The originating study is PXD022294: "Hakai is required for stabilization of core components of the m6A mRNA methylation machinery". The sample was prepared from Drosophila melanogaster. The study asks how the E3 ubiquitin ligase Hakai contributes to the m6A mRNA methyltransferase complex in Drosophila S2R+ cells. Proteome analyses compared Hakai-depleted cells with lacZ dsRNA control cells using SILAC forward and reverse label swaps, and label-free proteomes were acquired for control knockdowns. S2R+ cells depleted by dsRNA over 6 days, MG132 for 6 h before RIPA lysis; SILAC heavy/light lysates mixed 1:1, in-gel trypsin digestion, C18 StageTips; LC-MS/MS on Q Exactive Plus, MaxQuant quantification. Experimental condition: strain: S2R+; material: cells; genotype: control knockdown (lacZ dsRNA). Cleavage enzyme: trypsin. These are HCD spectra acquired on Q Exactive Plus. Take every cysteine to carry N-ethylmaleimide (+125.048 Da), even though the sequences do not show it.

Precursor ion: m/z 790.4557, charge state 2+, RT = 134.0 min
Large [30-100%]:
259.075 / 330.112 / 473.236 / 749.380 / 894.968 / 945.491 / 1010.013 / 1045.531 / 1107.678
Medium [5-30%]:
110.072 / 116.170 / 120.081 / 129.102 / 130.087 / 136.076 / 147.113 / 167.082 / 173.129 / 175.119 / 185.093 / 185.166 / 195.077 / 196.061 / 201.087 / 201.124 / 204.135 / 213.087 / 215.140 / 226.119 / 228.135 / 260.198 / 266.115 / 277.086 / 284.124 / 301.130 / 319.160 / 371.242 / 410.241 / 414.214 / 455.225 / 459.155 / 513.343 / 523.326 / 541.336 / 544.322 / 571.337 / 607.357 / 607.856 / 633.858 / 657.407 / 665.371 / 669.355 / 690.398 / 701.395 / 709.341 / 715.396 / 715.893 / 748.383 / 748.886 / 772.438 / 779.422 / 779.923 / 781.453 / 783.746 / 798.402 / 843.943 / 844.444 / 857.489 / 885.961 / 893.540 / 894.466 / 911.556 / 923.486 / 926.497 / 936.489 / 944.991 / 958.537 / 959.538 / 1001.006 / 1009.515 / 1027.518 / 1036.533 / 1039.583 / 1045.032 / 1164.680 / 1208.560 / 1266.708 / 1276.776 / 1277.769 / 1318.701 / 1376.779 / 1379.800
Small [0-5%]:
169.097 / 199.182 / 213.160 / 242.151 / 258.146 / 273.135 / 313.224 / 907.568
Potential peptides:
- TVLGGILKEPVPGN(deam)GK | firm
Mods: deamidation on N14
Calculated mass: 1578.8981 Da
Error: -0.8 ppm
Order not fixed by the main ion series: T1-V2, G4-I6, P10-V11, P12-G13
Peak identities:
147.113: y(1)
204.135: y(2)
319.160: y(3)
473.236: y(5)
669.355: y(7)
798.402: y(8)
926.497: y(9)
1039.583: y(10)
1266.708: y(13)
633.858: y(13) 2+
1379.800: y(14)
690.398: y(14) 2+
201.124: b(2)
541.336: b(6)
911.556: b(9)
1107.678: b(11)
1376.779: b(14)
129.102: y(1)-H2O
130.087: y(1)-NH3
410.241: b(5)-H2O
523.326: b(6)-H2O
893.540: b(9)-H2O
173.129: a(2)
513.343: a(6)
781.453: p-H2O 2+
228.135: internal LGG